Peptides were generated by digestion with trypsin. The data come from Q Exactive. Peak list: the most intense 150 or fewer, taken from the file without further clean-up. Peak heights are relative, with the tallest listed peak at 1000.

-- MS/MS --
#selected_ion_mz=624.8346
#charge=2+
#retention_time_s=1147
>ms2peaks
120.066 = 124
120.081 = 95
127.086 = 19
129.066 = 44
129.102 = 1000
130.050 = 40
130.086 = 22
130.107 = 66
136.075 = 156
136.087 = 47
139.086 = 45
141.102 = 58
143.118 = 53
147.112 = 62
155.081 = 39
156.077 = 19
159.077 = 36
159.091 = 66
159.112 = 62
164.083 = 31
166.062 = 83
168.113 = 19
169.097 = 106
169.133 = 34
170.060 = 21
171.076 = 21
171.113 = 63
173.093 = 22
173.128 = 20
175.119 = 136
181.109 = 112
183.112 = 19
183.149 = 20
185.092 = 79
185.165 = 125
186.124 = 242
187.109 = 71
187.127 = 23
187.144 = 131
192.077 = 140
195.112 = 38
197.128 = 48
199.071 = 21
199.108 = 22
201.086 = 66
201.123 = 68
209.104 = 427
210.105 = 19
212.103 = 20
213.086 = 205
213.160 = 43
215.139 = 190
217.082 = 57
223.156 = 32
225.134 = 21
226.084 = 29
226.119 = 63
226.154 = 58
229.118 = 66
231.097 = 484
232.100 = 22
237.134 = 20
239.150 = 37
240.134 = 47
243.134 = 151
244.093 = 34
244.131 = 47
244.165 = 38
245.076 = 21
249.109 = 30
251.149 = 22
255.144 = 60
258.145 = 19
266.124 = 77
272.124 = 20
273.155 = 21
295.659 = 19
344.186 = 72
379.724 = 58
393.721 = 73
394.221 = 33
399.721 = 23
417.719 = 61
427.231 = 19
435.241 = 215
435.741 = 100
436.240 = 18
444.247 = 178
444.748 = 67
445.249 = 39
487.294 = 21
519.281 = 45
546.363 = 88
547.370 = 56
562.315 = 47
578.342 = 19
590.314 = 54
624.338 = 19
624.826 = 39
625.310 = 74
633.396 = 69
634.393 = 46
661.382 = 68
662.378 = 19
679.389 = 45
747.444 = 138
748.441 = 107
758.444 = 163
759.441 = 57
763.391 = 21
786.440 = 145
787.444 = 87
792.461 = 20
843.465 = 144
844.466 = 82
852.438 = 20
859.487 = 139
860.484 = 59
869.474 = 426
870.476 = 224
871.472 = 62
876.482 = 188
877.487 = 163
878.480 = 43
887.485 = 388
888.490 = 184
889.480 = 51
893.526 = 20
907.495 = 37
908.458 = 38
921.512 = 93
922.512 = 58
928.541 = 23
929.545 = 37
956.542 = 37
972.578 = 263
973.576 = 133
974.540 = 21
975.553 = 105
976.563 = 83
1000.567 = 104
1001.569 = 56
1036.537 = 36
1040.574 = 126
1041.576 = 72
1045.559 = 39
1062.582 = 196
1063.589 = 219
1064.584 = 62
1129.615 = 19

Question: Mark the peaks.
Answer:
mz,ion
120.066,y1 +T
249.109,y2 +E
562.315,y5 +VTI
1040.574,y10
209.104,b2 +AH
266.124,b3 +G
519.281,b5 +PR
590.314,b6 +A
295.659,b6 2+
344.186,b7 2+ +P
786.440,b8 +V
393.721,b8 2+
887.485,b9 +T
444.247,b9 2+
1000.567,b10 +I
1129.615,b11 +E
231.097,y2-H2O
869.474,b9-H2O
435.241,b9-H2O 2+
181.109,a2
758.444,a8
859.487,a9
972.578,a10
210.105,b2 M+1
232.100,y2-H2O M+1
394.221,b8 2+ M+1
435.741,b9-H2O 2+ M+1
436.240,b9-H2O 2+ M+2
444.748,b9 2+ M+1
445.249,b9 2+ M+2
759.441,a8 M+1
787.444,b8 M+1
860.484,a9 M+1
870.476,b9-H2O M+1
871.472,b9-H2O M+2
888.490,b9 M+1
973.576,a10 M+1
1001.569,b10 M+1
1041.576,y10 M+1

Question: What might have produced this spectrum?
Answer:
1. AHGPRAPVTIET - 0.90

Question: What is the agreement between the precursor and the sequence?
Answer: Expected m/z 624.8384; deviation -6.1 ppm.